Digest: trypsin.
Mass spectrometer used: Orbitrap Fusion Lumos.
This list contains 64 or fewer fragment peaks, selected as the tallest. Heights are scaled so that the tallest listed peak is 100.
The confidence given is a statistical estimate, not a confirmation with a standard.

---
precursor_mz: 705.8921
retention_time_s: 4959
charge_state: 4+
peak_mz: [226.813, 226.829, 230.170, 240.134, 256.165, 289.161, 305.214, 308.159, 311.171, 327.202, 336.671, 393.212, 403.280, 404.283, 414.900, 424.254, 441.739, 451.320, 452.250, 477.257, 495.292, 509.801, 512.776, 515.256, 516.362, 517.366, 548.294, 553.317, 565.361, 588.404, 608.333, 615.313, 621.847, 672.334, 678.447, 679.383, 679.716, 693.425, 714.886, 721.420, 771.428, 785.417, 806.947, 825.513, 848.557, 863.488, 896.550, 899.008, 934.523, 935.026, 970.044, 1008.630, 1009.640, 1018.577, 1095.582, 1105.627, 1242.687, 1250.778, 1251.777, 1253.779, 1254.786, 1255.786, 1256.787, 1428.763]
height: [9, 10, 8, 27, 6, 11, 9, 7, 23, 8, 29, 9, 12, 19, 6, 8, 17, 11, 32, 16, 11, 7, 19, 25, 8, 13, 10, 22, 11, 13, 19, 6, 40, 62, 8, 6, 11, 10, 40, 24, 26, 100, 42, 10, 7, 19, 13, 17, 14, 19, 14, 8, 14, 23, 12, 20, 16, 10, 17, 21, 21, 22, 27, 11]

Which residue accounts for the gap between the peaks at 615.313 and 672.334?
A residue mass of 57.021, that of glycine (G), matches the observed gap of 57.021.

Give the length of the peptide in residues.
20 amino acid residues.

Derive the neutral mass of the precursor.
2819.539 Da [(m/z − 1.00728) × 4].

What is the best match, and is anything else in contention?
[TMTpro]-M[Oxidation]YGLPAAAIAIWHSAK[TMTpro]PENR [confident]

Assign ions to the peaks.
785.417 (b4), 672.334 (b3), 806.947 (y11^2+), 714.886 (y9^2+), 621.847 (y8^2+), 452.250 (b1), 240.134 (int PAA), 771.428 (y10^2+), 515.256 (y4), 721.420 (b4-CH4SO), 311.171 (int PAAA), 553.317 (y7^2+), 1105.627 (y7), 608.333 (b3-CH4SO), 863.488 (y12^2+), 935.026 (y14^2+ 13C), 899.008 (y13^2+), 1242.687 (y8), 934.523 (y14^2+), 970.044 (y15^2+), 1095.582 (b8), 495.292 (int PAAAIA), 1428.763 (y9), 679.716 (y16^3+ 13C), 289.161 (y2), 305.214 (tag ion), 327.202 (int AAAI), 424.254 (a1), 509.801 (y6^2+), 615.313 (b2), 256.165 (int AAI), 679.383 (y16^3+), 414.900 (y8^3+)

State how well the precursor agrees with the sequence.
-0.3 ppm, based on a calculated m/z of 705.8923.

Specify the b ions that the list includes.
b1, b2, b3, b4 and b8.